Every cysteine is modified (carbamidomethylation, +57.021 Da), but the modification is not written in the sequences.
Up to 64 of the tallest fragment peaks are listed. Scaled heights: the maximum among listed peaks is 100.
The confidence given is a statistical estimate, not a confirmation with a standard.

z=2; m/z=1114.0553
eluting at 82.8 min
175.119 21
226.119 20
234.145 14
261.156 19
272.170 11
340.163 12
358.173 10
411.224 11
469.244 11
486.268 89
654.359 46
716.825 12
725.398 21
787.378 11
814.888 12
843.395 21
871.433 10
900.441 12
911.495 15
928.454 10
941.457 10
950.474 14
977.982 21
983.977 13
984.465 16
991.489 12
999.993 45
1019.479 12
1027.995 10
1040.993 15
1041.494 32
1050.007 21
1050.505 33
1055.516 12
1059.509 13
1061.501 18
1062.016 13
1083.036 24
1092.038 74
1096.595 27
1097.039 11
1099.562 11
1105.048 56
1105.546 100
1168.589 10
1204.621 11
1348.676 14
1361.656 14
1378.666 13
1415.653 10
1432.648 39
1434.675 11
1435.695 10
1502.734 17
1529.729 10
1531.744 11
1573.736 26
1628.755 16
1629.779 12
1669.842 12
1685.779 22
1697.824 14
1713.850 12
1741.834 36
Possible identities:
1. LDVTLGPVPEIGGSEAPAPQNK with a potassium ion in place of a proton (+37.956 Da); the site is not settled (highly likely, 90%)
Protein match: Probable rRNA-processing protein EBP2 (EBNA1BP2, Q99848)
Taxon: Homo sapiens
Peak assignments: 226.12 is internal PQ; 261.16 is y2; 340.16 is internal PQN; 411.22 is b4-H2O; 469.24 is y4-NH3; 486.27 is y4; 654.36 is y6; 716.83 is y14²⁺; 725.40 is y7; 814.89 is y16²⁺; 843.40 is y17²⁺; 941.46 is y9; 950.47 is y19²⁺; 991.49 is y20-NH3²⁺; 999.99 is y20²⁺; 1041.49 is b10-H2O; 1055.52 is y11; 1059.51 is b10; 1105.05 is precursor-H2O²⁺; 1105.55 is precursor-NH3²⁺; 1168.59 is y12; 1432.65 is y14; 1502.73 is b15; 1531.74 is y15; 1573.74 is b16; 1628.76 is y16; 1685.78 is y17; 1713.85 is a18; 1741.83 is b18

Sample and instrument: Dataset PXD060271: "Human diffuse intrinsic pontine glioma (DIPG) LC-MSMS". The sample originates from Homo sapiens. The digesting enzyme was trypsin. Instrument: Q Exactive HF, HCD.